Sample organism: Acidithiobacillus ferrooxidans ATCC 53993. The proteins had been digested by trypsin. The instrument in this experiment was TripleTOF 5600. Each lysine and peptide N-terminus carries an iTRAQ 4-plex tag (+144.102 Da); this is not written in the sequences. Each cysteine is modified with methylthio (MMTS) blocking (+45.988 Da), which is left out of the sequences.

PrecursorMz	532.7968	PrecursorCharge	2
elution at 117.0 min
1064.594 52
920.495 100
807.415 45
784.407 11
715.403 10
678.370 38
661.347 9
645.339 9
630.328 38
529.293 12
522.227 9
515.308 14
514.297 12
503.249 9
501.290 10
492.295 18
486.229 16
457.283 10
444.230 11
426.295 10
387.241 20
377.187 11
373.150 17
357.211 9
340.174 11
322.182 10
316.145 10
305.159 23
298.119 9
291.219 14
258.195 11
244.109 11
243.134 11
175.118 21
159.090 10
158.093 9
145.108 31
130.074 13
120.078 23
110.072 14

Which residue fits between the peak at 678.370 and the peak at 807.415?
Measured gap 129.045 versus residue mass 129.043: a match to glutamate (E).

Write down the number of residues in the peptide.
7 residues in total.

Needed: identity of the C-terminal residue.
That is arginine (R).

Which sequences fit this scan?
LEWGLFR
Probability: 0.99
Not ruled out: -

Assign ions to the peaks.
120.078 Imm-F, 145.108 whole tag, 158.093 y1-NH3, 159.090 Imm-W, 175.118 y1, 258.195 b1, 305.159 y2-NH3, 322.182 y2, 373.150 EWG internal, 387.241 b2, 492.295 y4, 630.328 b4, 661.347 y5-NH3, 678.370 y5, 807.415 y6, 1064.594 precursor

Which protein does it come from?
N-carbamoylputrescine amidase (aguB, A0A2W1KDZ7), residues 264 to 270; it is shared, with other genes numbering 1.

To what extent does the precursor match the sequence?
Compared with the calculated m/z (532.8041), the error amounts to -13.7 ppm.

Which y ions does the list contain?
y1, y2, y4, y5 and y6.

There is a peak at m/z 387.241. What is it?
Identity of m/z 387.241: b2 - the first 2 residues (LE), charge 1+.